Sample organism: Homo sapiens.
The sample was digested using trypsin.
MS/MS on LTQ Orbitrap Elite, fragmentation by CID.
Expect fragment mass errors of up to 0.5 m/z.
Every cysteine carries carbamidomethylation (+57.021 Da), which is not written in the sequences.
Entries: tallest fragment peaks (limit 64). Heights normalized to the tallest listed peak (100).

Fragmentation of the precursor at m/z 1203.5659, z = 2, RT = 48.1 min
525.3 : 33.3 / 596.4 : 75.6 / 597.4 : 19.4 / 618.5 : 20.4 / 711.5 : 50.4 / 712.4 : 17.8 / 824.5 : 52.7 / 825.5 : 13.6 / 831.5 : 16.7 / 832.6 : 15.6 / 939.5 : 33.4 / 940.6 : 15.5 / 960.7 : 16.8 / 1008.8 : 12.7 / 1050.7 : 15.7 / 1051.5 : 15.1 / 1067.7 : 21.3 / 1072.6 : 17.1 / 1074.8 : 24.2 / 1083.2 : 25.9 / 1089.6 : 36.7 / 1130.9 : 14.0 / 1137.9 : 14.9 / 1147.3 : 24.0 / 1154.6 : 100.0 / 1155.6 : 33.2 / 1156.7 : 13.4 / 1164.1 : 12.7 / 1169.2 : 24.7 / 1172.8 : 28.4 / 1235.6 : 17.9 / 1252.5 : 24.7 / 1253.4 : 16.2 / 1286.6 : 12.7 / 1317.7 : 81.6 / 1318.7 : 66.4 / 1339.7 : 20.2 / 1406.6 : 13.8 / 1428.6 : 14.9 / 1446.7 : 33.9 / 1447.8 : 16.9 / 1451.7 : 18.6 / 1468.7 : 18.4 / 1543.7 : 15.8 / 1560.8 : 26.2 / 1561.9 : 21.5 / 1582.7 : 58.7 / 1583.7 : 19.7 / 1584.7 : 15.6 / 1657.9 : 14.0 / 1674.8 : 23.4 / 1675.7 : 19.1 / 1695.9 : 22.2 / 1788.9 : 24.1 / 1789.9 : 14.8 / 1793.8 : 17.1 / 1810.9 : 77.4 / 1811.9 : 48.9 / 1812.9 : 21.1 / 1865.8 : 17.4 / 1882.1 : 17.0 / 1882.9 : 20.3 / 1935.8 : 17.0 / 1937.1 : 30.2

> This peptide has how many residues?
A total of 20 residues.

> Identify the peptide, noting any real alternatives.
{"LKTQFNNNEYSQDLDAYNTK": "99%"}

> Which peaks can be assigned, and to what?
525.3 y4+; 596.4 y5+; 711.5 y6+; 824.5 y7+; 939.5 y8+; 1067.7 y9+; 1154.6 y10+; 1317.7 y11+; 1446.7 y12+; 1560.8 y13+; 1674.8 y14+; 1788.9 y15+; 1935.8 y16+; 1083.2 y18++; 1147.3 y19++; 618.5 b5+; 960.7 b8+; 1089.6 b9+; 1252.5 b10+; 1339.7 b11+; 1582.7 b13+; 1695.9 b14+; 1810.9 b15+; 1543.7 y13-NH3+; 1072.6 b9-NH3+; 1235.6 b10-NH3+; 1793.8 b15-NH3+; 597.4 y5+ M+1; 712.4 y6+ M+1; 825.5 y7+ M+1; 940.6 y8+ M+1; 1155.6 y10+ M+1; 1253.4 b10+ M+1; 1318.7 y11+ M+1; 1447.8 y12+ M+1; 1561.9 y13+ M+1; 1583.7 b13+ M+1; 1675.7 y14+ M+1; 1789.9 y15+ M+1; 1811.9 b15+ M+1

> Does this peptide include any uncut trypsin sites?
Missed sites: 1, after K2.

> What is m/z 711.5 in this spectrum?
It is y6+ at m/z 711.5: the last 6 residues (DAYNTK), charge 1+.